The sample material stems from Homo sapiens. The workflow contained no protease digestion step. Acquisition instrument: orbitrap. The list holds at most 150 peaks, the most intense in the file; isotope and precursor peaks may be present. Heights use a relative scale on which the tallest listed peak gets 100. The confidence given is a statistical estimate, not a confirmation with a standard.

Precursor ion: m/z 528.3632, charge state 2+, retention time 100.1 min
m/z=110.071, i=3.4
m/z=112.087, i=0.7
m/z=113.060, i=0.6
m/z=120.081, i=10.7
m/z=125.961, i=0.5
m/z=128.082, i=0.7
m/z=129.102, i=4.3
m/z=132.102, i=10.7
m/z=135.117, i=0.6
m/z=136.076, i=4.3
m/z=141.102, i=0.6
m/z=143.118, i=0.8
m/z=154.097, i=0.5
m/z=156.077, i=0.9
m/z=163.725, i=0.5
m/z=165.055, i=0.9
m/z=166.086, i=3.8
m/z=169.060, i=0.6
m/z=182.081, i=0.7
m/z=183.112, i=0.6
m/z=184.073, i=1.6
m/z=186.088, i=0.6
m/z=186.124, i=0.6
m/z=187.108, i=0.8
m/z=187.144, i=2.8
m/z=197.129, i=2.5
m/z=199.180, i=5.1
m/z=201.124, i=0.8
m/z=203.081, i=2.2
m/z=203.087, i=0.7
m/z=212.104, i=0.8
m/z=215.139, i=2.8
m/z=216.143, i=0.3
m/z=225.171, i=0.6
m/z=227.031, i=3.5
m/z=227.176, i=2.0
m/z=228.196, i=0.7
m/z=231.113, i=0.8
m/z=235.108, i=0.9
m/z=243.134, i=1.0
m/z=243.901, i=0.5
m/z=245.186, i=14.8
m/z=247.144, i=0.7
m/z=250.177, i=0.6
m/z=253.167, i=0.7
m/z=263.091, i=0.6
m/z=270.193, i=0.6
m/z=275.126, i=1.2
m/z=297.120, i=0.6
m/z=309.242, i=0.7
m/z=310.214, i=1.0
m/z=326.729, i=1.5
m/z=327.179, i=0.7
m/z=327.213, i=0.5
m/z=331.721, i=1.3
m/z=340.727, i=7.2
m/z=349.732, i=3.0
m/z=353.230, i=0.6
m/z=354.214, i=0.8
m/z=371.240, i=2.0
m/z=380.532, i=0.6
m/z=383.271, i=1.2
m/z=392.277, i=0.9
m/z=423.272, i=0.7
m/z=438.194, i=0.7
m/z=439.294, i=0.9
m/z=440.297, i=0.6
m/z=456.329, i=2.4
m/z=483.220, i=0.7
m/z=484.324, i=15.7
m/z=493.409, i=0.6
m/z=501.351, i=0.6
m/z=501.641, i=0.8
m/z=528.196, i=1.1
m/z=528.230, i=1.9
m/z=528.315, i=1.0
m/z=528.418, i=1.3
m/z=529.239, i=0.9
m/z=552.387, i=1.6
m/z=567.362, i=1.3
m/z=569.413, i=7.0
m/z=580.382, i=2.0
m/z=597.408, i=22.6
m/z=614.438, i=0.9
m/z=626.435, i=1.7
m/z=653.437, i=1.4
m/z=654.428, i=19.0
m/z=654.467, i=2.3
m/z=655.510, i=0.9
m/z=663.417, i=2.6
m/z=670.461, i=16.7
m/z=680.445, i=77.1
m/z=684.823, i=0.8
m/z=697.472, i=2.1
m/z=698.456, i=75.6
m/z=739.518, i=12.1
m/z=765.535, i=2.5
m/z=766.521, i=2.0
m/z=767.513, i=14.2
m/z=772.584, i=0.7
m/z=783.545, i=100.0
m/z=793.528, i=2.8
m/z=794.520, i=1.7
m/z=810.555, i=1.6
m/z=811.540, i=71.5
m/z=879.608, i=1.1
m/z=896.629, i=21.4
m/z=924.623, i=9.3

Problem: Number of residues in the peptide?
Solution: Length: 9 residues.

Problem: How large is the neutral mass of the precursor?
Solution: Computed: 1054.712 Da. Method: (m/z − 1.00728) × 2.

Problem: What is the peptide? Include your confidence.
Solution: RLTLLTLLL (high, 99%)

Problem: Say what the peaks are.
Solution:
imm. R-NH3	112.09
y1	132.10
internal-LT-CO	187.14
internal-LT-H2O	197.13
internal-LT	215.14
internal-LT isotope	216.14
y2-H2O	227.18
y2	245.19
b2-NH3	253.17
b2	270.19
b6-H2O++	340.73
b6++	349.73
b3-H2O	353.23
b3-NH3	354.21
b3	371.24
a4	456.33
b4	484.32
a5	569.41
b5-NH3	580.38
b5	597.41
a6	670.46
b6-H2O	680.45
b6	698.46
a7	783.55
b7-H2O	793.53
b7-NH3	794.52
b7	811.54
a8	896.63
b8	924.62

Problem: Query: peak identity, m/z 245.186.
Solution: At m/z 245.186: y2, corresponding to the last 2 residues (LL), charge 1+.

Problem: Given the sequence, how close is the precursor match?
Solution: Calculated m/z 528.3630 implies an error of +0.4 ppm.

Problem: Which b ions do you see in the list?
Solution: b2, b3, b4, b5, b6, b7 and b8.